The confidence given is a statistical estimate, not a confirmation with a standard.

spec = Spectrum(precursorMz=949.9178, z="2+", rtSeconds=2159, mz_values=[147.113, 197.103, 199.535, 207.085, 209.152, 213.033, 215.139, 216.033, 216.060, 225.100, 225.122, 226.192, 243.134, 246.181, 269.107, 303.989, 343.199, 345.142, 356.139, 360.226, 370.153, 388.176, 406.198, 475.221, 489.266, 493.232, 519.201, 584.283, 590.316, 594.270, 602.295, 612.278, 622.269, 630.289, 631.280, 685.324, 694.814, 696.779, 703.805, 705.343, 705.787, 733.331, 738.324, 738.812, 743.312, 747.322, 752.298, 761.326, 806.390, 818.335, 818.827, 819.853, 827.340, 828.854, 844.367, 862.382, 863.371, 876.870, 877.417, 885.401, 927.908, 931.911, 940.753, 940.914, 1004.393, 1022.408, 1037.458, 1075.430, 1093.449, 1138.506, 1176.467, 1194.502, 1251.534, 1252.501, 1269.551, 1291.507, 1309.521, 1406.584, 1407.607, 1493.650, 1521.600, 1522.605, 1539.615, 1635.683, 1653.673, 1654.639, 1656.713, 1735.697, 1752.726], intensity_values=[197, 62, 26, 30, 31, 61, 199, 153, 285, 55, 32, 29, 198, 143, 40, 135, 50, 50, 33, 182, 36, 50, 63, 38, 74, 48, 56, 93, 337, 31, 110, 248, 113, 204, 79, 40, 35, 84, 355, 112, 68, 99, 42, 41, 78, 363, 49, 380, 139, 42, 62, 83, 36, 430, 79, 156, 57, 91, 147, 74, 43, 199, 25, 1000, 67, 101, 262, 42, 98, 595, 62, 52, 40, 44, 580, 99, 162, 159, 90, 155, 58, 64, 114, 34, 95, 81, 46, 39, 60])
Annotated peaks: parent-18^2 = 940.914 | y10 = 1138.506 | y11 = 1269.551 | y14^2 = 828.854 | b6 = 761.326 | y13^2 = 747.322 | y12^2 = 703.805 | y5 = 590.316 | y9 = 1037.458 | b5-18 = 612.278 | b5 = 630.289 | a2 = 215.139 | b2 = 243.134 | y1 = 147.113 | y3 = 360.226 | b11 = 1309.521 | b7 = 862.382 | y13 = 1493.650 | y8 = 877.417 | y2 = 246.181 | y7 = 806.390 | b13 = 1539.615 | y6 = 705.343 | a5 = 602.295 | b8 = 1022.408 | a6 = 733.331 | b11-18 = 1291.507 | b9 = 1093.449 | b14 = 1653.673 | b15^2 = 876.870 | b12-18^2 = 696.779 | y14-18^2 = 819.853 | b7-18 = 844.367 | b6-18 = 743.312 | y15^2 = 885.401 | y4 = 489.266 | b12^2 = 705.787 | b8-18 = 1004.393 | b13-18 iso1 = 1522.605 | b3 = 406.198 | b14-17^2 = 818.827 | internal-SH-28 = 197.103 | b10-18 = 1176.467 | b15 = 1752.726 | b13-18 = 1521.600 | internal-YSHM = 519.201 | internal-SH = 225.100 | b10 = 1194.502 | y3-17 = 343.199 | internal-TEN = 345.142 | b4 = 493.232 | y14 = 1656.713 | y13-18^2 = 738.324 | b9-18 = 1075.430 | b14-18^2 = 818.335 | y13-17^2 = 738.812 | y11-18 = 1251.534 | internal-HM = 269.107 | b15-17 = 1735.697 | b4-18 = 475.221 | b14^2 = 827.340 | internal-HMT = 370.153 | internal-SHM = 356.139 | b2-18 = 225.122
Top hit: EIYSHMTC[Carbamidomethyl]ATDTENVK (high)
Modifications: carbamidomethylation on C8 | Chemical formula: C78H123N21O30S2 | Precursor mass error: +1.3 ppm | Bond coverage: 15 of 15 | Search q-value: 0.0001 | Protein: Guanine nucleotide-binding protein (G protein), alpha transducing activity polypeptide 1 (gnat1, Q90WX6) | Protein positions: 314-329 | Protein's organism: Danio rerio | Measured neutral mass: 1897.821 Da

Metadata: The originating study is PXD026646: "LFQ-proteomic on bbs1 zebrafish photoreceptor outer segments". Sample species: Danio rerio. Sample details: material: photoreceptor outer segments (retina); genotype: bbs1 knockout; time: adult, 5 months; extract: sucrose gradient enriched outer segments. For digestion, trypsin was used. Note that the data were acquired on Q Exactive HF with HCD fragmentation.